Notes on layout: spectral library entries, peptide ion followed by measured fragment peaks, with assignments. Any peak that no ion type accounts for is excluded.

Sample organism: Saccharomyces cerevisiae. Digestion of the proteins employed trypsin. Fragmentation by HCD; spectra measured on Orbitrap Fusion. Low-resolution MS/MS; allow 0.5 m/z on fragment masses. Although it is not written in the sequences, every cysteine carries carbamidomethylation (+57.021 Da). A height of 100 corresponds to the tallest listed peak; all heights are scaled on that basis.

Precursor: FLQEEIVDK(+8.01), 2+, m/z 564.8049
137.09 8 y1-H2O
155.12 11 y1
233.12 100 a2
242.08 66 y4(2+)
270.15 19 y2
369.21 22 y3
370.13 8 y3 isotope
389.21 6 b3
434.65 9 y7(2+)
482.28 16 y4
500.14 9 b4-H2O
611.33 9 y5
740.42 27 y6
741.37 12 y6 isotope
851.38 30 y7-NH3
852.34 13 y7-NH3 isotope
868.43 74 y7
869.45 46 y7 isotope
981.52 13 y8
982.48 6 y8 isotope
Assignment confidence: 0.99

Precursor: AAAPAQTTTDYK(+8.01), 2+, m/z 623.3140
115.03 16 a2
136.05 5 imm Y
137.08 12 y1-H2O
143.05 42 b2
155.03 11 y1
214.14 13 b3
300.21 5 y2-H2O
318.16 42 y2
516.93 100 y9(2+)
534.28 6 y4
552.47 23 y10(2+)
614.52 10 p-H2O(2+)
635.26 9 y5
636.31 5 y5 isotope
736.31 16 y6
737.28 5 y6 isotope
847.37 7 y7-NH3
864.36 15 y7
865.39 10 y7 isotope
935.41 21 y8
936.40 12 y8 isotope
1032.49 33 y9
Assignment confidence: 0.99

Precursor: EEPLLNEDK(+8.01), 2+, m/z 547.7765
137.12 3 y1-H2O
155.06 4 y1
231.08 23 a2
241.07 11 b2-H2O
259.03 12 b2
270.15 8 y2
338.12 10 b3-H2O
381.14 2 y3-H2O
399.12 3 y3
418.84 100 y7(2+)
496.15 3 y4-NH3
513.21 15 y4
514.11 4 y4 isotope
626.28 31 y5
627.23 8 y5 isotope
739.41 11 y6
740.36 5 y6 isotope
819.45 2 y7-NH3
836.46 39 y7
837.47 18 y7 isotope
Assignment confidence: 0.99

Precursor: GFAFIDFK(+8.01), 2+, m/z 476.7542
120.09 54 imm F
137.08 10 y1-H2O
155.11 9 y1
177.06 100 a2
205.08 36 b2
276.13 10 b3
284.18 6 y2-H2O
302.14 37 y2
417.20 19 y3
418.23 2 y3 isotope
530.23 15 y4
531.29 5 y4 isotope
677.30 22 y5
678.35 9 y5 isotope
748.41 35 y6
749.36 20 y6 isotope
Assignment confidence: 0.99